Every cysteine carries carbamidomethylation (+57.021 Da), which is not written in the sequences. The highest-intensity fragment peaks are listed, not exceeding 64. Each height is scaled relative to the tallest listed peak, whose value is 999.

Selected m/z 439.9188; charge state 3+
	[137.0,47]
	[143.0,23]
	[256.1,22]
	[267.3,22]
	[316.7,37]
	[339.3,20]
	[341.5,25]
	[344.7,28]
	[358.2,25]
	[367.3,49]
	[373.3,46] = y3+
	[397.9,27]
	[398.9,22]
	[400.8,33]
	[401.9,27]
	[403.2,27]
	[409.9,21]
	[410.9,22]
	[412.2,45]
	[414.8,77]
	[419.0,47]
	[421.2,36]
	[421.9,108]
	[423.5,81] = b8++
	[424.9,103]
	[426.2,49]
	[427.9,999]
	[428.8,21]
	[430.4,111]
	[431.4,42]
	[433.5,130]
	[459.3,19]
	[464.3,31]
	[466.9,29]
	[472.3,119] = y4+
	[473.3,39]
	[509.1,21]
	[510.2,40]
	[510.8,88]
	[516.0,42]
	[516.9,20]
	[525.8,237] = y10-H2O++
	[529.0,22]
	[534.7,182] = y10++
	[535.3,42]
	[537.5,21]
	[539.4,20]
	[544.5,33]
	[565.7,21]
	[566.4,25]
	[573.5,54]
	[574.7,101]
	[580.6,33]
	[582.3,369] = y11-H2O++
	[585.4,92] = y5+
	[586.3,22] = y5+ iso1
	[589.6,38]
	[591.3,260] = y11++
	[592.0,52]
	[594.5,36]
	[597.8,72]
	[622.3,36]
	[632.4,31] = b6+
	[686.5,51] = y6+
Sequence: K(+8.01)LSTGHTLVMGR(+10.01) (0.99)
Modifications: a heavy SILAC label on K1 and a heavy SILAC label on R12
Precursor mass error: -0.6 ppm
Cleavages seen: 6 of 11
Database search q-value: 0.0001
Residues whose order the peaks leave open: S3-H6, M10-R12

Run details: Species of origin: Staphylococcus aureus subsp. aureus str. Newman. The protease used was trypsin. Fragmentation used: CID. The fragment scans are low resolution (about ±0.5 m/z).